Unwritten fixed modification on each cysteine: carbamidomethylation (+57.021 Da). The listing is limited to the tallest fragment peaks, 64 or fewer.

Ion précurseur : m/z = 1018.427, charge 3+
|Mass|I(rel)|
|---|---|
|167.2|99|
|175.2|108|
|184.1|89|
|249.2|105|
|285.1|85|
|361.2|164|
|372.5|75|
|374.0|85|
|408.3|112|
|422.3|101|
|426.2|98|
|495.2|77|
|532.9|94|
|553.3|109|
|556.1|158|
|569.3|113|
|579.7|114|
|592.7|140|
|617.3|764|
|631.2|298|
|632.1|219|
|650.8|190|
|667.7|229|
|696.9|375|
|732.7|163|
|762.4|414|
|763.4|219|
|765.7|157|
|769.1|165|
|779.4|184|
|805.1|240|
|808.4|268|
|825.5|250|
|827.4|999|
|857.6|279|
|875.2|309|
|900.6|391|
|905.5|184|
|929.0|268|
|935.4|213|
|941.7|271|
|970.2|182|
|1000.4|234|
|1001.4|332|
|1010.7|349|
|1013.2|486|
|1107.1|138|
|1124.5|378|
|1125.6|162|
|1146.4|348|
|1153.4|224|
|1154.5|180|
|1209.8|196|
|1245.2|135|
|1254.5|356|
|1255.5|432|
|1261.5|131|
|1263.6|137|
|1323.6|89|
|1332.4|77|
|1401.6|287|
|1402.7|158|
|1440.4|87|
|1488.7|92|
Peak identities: 762.4 = b12(2+), 900.6 = b14(2+), 1124.5 = b9, 696.9 = b11(2+), 1254.5 = y10, 1146.4 = b18(2+), 631.2 = b10(2+), 1401.6 = y11, 1153.4 = y9, 763.4 = y6, 905.5 = y7-H2O, 1154.5 = y9 13C, 1125.6 = b9 13C, 1402.7 = y11 13C, 765.7 = y12(2+), 1245.2 = y20-H2O(2+), 1261.5 = b10, 175.2 = y1, 249.2 = a2, 1440.4 = b23(2+), 1332.4 = y21(2+)
Best candidate: IYNRPEMYGHMMEFTDDCPNVYDR
Posterior probability: 90%
Mods: only the fixed ones | Calculated mass: 3052.2612 Da | Share of listed intensity explained: 34% | Bond coverage: 10 of 23 | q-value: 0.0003 | Organism: Danio rerio | Order taken from the database: I1-N3, R4-G9, D16-C18, P19-D23

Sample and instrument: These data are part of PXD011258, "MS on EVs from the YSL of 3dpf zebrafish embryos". In terms of species, the sample is from Danio rerio. Recorded for this sample: material: extracellular vesicles. The protease used was trypsin. Spectra were acquired by HCD fragmentation; the instrument was LTQ Orbitrap. The fragment scans are low resolution (about ±0.5 m/z).